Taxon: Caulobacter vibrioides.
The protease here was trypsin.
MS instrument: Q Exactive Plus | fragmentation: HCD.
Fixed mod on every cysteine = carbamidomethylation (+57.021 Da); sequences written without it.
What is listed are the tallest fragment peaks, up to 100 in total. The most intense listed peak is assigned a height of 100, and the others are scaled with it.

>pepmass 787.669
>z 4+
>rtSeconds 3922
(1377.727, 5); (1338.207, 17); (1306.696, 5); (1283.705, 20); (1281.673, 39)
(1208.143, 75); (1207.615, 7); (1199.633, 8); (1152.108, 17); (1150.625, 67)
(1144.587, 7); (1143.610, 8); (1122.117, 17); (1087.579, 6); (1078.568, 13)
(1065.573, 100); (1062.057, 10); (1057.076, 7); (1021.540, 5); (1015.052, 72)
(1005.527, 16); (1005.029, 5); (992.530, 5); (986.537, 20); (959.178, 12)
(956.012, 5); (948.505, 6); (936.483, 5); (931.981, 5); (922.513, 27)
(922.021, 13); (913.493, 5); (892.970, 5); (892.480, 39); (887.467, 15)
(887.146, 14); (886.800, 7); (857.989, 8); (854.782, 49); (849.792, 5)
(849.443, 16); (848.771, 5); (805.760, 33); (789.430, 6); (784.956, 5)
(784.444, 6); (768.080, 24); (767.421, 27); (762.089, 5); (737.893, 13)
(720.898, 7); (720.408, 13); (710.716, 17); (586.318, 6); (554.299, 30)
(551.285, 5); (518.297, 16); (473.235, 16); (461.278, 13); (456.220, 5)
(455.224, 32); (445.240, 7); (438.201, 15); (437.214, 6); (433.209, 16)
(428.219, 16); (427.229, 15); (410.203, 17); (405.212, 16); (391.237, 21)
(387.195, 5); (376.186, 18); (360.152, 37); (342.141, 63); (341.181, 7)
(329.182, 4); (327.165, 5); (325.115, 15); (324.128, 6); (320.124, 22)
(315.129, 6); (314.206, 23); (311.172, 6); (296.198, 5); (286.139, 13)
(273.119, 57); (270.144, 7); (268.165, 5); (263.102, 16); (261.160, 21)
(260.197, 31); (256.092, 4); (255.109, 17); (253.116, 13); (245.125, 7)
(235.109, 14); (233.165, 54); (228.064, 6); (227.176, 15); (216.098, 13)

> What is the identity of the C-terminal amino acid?
K, that is, lysine.

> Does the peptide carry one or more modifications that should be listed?
Modifications to report: none.

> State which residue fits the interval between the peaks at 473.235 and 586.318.
The spacing of 113.083 matches leucine or isoleucine (L/I), whose residue mass is 113.084.

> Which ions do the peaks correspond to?
mz,ion
1065.573,y18(2+)
1208.143,y21(2+)
1015.052,y17(2+)
1150.625,y20(2+)
342.141,b4-H2O
273.119,b3
233.165,internal LF-CO
854.782,y22(3+)
892.480,y23(3+)
1281.673,y22(2+)
360.152,b4
805.760,y21(3+)
455.224,b5-H2O
260.197,y2
554.299,y4
767.421,y20(3+)
314.206,internal SIL
320.124,internal FDG
261.160,internal LF
391.237,y3
1283.705,y11
986.537,y8
376.186,internal LFD
1122.117,y19(2+)
1338.207,y23(2+)
255.109,b3-H2O
710.716,y18(3+)
433.209,internal LFDG
263.102,internal FD
473.235,b5
227.176,internal IL
887.467,y7
235.109,internal FD-CO
720.408,y12(2+)
922.021,y15(2+)
216.098,internal QS
461.278,internal SILF
286.139,internal DGL
959.178,y25(3+)
857.989,y14(2+)
1199.633,y21-NH3(2+)
245.125,a3
445.240,a5
1087.579,y9
586.318,b6
315.129,internal GEQ
311.172,internal QSI-H2O
296.198,internal SIL-H2O
329.182,internal QSI
256.092,b3-NH3

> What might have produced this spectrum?
SGQSILFDGLTGEQFKRPVTVGYIYMLK
Confidence in the match: very high, 99%
Could also be: none found

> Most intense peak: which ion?
You are looking at y18(2+) at m/z 1065.573, which corresponds to the last 18 residues (TGEQFKRPVTVGYIYMLK), charge 2+.

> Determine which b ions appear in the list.
b3, b4, b5 and b6.

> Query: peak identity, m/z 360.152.
m/z 360.152, ion b4, the first 4 residues (SGQS), charge 1+.